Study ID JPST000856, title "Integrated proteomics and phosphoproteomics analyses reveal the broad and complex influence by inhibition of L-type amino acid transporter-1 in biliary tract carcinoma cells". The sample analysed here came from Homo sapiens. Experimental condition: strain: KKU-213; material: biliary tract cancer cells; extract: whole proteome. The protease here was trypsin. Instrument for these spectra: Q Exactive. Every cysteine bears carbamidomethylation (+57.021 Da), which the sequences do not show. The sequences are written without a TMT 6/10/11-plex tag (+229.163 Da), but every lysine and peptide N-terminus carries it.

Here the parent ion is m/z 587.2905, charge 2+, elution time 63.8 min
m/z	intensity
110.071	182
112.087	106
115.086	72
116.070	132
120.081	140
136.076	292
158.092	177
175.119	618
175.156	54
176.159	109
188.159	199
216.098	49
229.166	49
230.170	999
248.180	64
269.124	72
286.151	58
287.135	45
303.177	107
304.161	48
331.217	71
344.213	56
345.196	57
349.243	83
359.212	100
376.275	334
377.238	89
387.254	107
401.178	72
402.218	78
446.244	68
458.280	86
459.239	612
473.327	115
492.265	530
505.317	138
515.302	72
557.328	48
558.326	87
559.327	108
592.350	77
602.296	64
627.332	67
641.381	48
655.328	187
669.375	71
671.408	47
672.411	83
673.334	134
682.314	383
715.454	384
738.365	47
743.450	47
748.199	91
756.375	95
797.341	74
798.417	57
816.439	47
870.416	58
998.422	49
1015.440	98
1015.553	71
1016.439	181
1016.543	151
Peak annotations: [(112.087, "immonium R-NH3"), (120.081, "immonium F"), (136.076, "immonium Y"), (158.092, "y1-NH3"), (175.119, "y1"), (230.170, "tag ion"), (286.151, "y2-H2O"), (287.135, "y2-NH3"), (304.161, "y2"), (349.243, "a1"), (377.238, "b1"), (401.178, "y3-NH3"), (492.265, "b2"), (627.332, "a3"), (655.328, "b3"), (682.314, "y5"), (738.365, "b4-H2O"), (756.375, "b4"), (797.341, "y6"), (870.416, "b5")]
Proposed peptide: FDYTNER (very strong)
Mods: only the fixed ones; Elemental formula: C49[13C]4H77N12[15N]O17; Calculated mass: 1172.5665 Da; Precursor mass error: -0.0 ppm; Bond coverage: 6 of 6; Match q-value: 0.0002; Protein match: DNA-directed RNA polymerase II subunit RPB1 (POLR2A, P24928); Position in protein: 922-928; Stretches of unproven order: none